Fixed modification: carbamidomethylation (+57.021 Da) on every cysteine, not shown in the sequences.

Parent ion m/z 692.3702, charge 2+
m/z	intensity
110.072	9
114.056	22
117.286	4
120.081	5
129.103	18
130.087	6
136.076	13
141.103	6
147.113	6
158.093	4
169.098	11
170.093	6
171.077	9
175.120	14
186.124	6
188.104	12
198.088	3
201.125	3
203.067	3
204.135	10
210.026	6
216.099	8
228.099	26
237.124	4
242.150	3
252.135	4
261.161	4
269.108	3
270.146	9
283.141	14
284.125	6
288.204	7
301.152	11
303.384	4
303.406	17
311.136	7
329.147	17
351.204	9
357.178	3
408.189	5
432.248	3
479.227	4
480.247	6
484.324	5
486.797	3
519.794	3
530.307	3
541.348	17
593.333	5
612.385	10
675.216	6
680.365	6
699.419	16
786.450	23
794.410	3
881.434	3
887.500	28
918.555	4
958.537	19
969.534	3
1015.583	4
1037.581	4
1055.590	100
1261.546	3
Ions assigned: 175.12 y1+ +R, 288.20 y2+ +L, 484.32 y4+ +PV, 541.35 y5+ +G, 612.39 y6+ +A, 699.42 y7+ +S, 786.45 y8+ +S, 887.50 y9+ +T, 958.54 y10+ +A, 1055.59 y11+ +P, 114.06 b1+ +(+42.01)-A, 228.10 b2+ +N, 329.15 b3+ +T, 158.09 y1-NH3+, 1037.58 y11-H2O+, 311.14 b3-H2O+, 408.19 b4-H2O+, 479.23 b5-H2O+, 301.15 a3+, 141.10 int. PA-CO, 169.10 int. PA, 188.10 int. NT-CO, 198.09 int. NT-H2O, 216.10 int. NT, 252.14 int. TPA-H2O, 270.15 int. TPA, 357.18 int. PATS
Potential peptides:
1) (+42.01)-ANTPATSSAGPVLR | 99%
Modifications: acetylation on the N-terminus; Elemental formula: C58H98N18O21; Theoretical neutral mass: 1382.7154 Da; Precursor mass error: +7.5 ppm

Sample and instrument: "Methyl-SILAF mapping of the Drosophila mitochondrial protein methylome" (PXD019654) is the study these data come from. Origin (species): Drosophila melanogaster. Proteins were subjected to digestion with trypsin. MS/MS fragmentation: HCD.